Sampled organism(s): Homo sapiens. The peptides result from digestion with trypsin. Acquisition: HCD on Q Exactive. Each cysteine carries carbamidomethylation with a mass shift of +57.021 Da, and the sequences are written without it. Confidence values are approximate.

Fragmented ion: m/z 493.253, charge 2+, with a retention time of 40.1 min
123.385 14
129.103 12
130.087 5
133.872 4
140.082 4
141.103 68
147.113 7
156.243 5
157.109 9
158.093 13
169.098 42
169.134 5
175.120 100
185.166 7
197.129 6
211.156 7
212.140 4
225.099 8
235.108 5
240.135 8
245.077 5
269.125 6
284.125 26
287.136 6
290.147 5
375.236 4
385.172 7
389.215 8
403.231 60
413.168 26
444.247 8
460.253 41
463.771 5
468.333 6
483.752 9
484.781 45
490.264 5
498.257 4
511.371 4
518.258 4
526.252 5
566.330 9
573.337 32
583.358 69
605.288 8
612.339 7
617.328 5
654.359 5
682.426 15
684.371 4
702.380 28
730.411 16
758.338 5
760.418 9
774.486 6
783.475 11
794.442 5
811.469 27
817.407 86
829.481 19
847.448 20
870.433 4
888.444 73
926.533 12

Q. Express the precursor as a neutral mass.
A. Take the m/z, subtract 1.00728, multiply what remains by 2, and you get 984.491 Da.

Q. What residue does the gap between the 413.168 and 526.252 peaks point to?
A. gap=113.084; residue=leucine or isoleucine (L/I); residue mass=113.084

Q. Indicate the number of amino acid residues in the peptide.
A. Peptide length = 9 residues.

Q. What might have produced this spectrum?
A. PADEIAVDR, probability 0.99

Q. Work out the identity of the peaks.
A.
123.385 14 unassigned
129.103 12 unassigned
130.087 5 unassigned
133.872 4 unassigned
140.082 4 unassigned
141.103 68 a2
147.113 7 unassigned
156.243 5 unassigned
157.109 9 y1-H2O
158.093 13 y1-NH3
169.098 42 b2
169.134 5 unassigned
175.120 100 y1
185.166 7 unassigned
197.129 6 unassigned
211.156 7 unassigned
212.140 4 unassigned
225.099 8 unassigned
235.108 5 unassigned
240.135 8 unassigned
245.077 5 internal-DE
269.125 6 unassigned
284.125 26 b3
287.136 6 unassigned
290.147 5 y2
375.236 4 unassigned
385.172 7 a4
389.215 8 y3
403.231 60 unassigned
413.168 26 b4
444.247 8 unassigned
460.253 41 y4
463.771 5 unassigned
468.333 6 unassigned
483.752 9 unassigned
484.781 45 unassigned
490.264 5 unassigned
498.257 4 a5
511.371 4 unassigned
518.258 4 unassigned
526.252 5 b5
566.330 9 unassigned
573.337 32 y5
583.358 69 unassigned
605.288 8 unassigned
612.339 7 unassigned
617.328 5 unassigned
654.359 5 unassigned
682.426 15 unassigned
684.371 4 y6-H2O
702.380 28 y6
730.411 16 unassigned
758.338 5 unassigned
760.418 9 unassigned
774.486 6 unassigned
783.475 11 unassigned
794.442 5 unassigned
811.469 27 unassigned
817.407 86 y7
829.481 19 unassigned
847.448 20 unassigned
870.433 4 y8-H2O
888.444 73 y8
926.533 12 unassigned

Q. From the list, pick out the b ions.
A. b2, b3, b4 and b5.